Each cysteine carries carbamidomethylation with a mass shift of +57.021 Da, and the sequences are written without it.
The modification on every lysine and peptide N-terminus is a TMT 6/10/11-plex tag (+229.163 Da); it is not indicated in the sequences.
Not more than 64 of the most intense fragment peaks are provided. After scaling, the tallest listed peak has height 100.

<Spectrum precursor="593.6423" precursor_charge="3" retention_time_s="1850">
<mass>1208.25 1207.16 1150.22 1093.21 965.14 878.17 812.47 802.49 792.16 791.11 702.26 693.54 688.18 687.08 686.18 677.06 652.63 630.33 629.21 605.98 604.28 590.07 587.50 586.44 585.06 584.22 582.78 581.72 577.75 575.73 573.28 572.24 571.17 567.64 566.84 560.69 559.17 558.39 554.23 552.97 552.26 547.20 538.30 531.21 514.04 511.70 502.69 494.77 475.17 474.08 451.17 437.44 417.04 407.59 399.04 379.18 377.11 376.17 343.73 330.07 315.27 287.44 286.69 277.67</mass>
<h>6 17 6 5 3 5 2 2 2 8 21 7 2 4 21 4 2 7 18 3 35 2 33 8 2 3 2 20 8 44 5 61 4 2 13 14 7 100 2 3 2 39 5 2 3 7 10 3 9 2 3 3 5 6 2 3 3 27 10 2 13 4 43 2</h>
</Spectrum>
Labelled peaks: 376.17: y1 | 572.24: y3 | 286.69: y3^2 | 629.21: y4 | 315.27: y4^2 | 686.18: y5 | 343.73: y5^2 | 379.18: y6^2 | 407.59: y7^2 | 451.17: y8^2 | 494.77: y9^2 | 590.07: b3 | 677.06: b4 | 791.11: b5 | 878.17: b6 | 965.14: b7 | 511.70: b8^2 | 1093.21: b9 | 547.20: b9^2 | 1150.22: b10 | 575.73: b10^2 | 1207.16: b11 | 604.28: b11^2 | 702.26: b13^2 | 554.23: y3-18 | 474.08: b7-18^2 | 502.69: b8-18^2 | 566.84: b10-18^2 | 475.17: y2 or b2 | 587.50: p-18^3 | 377.11: y1 iso1 | 573.28: y3 iso1 | 630.33: y4 iso1 | 687.08: y5 iso1 | 792.16: b5 iso1 | 1208.25: b11 iso1
Candidates, best first:
  MNDSNSSGAGGPVK (very strong, 99%)
Elemental formula: C67[13C]8H125N19[15N]2O26S
Explained intensity: 70%
Bond coverage: 10 of 13
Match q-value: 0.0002
Protein: Ras-related protein Rab-8B (Rab8b, P61028)
Residues: 177-190
Residues the ladder does not order: M1-D3, P12-V13

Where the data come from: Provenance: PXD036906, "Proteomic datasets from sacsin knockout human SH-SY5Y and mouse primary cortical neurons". Source species: Mus musculus. Cleavage enzyme: trypsin. Frag. method: CID. The fragment scans are low resolution (about ±0.5 m/z).